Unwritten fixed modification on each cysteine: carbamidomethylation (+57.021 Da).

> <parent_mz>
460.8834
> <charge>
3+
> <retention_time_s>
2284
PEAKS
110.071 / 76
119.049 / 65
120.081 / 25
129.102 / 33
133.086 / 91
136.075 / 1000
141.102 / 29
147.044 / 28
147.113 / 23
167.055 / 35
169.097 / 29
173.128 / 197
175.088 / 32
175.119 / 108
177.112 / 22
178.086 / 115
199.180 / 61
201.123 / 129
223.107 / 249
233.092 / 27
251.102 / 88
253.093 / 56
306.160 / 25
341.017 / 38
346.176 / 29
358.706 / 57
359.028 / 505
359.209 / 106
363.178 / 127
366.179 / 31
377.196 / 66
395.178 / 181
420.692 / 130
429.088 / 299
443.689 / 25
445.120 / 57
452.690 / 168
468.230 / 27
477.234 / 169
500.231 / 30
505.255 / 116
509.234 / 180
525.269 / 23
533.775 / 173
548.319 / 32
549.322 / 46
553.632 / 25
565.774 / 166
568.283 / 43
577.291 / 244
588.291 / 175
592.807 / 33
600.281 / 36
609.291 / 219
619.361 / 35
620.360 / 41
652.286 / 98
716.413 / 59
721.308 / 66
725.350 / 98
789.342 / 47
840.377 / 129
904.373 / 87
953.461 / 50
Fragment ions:
m/z 175.119: y1 +R
m/z 306.160: y2 +M
m/z 377.196: y3 +A
m/z 505.255: y4 +Q
m/z 652.286: y5 +M[+15.9949]
m/z 789.342: y6 +H
m/z 395.178: y6++
m/z 904.373: y7 +D
m/z 452.690: y7++
m/z 509.234: y8++ +L
m/z 565.774: y9++ +L
m/z 609.291: y10++ +S
m/z 251.102: b2 +YS
m/z 588.291: y5-CH4SO
m/z 725.350: y6-CH4SO
m/z 363.178: y6-CH4SO++
m/z 840.377: y7-CH4SO
m/z 420.692: y7-CH4SO++
m/z 443.689: y7-H2O++
m/z 953.461: y8-CH4SO
m/z 477.234: y8-CH4SO++
m/z 500.231: y8-H2O++
m/z 533.775: y9-CH4SO++
m/z 577.291: y10-CH4SO++
m/z 600.281: y10-H2O++
m/z 233.092: b2-H2O
m/z 346.176: b3-H2O
m/z 223.107: a2
m/z 173.128: internal-SL-CO
m/z 201.123: internal-SL
m/z 253.093: internal-DH
m/z 366.179: internal-LDH
m/z 110.071: imm. H
m/z 136.075: imm. Y
Likeliest peptide: YSLLDHM[+15.9949]QAMR (0.99)
Modified residues: oxidation on M7 | Precursor error: -3.1 ppm | From protein: Gamma-tubulin complex component 3 (TUBGCP3, Q96CW5) | Organism: Homo sapiens | Observed mass: 1379.628 Da

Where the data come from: In terms of species, the sample is from Homo sapiens. Protease: trypsin. Acquired with HCD fragmentation.